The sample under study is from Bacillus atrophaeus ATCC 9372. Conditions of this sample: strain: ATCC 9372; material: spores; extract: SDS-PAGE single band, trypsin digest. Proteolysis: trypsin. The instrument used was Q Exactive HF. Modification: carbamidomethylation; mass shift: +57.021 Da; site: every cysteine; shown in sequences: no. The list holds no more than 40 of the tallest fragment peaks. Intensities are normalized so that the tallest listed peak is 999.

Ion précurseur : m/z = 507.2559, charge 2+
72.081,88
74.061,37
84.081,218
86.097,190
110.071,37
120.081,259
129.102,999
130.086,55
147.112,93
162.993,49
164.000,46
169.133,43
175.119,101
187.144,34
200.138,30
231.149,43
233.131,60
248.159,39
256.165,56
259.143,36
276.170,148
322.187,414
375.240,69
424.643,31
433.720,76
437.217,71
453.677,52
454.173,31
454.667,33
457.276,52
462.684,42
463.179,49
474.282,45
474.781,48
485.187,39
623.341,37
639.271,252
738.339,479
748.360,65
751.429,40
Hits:
#1 FKVSDDFR: 99%
Modified residues: none | Molecular formula: C46H68N12O14 | Theoretical neutral mass: 1012.4978 Da | Mass error: -0.5 ppm | Explained intensity: 48% | Observed mass: 1012.497 Da | Order not shown by the fragments: S4-D5
Explained peaks:
mz,ion
72.081,immonium V
84.081,immonium K-NH3
120.081,immonium F
175.119,y1
259.143,b2-NH3
276.170,b2
322.187,y2
375.240,b3
433.720,y7 2+
437.217,y3
639.271,y5
738.339,y6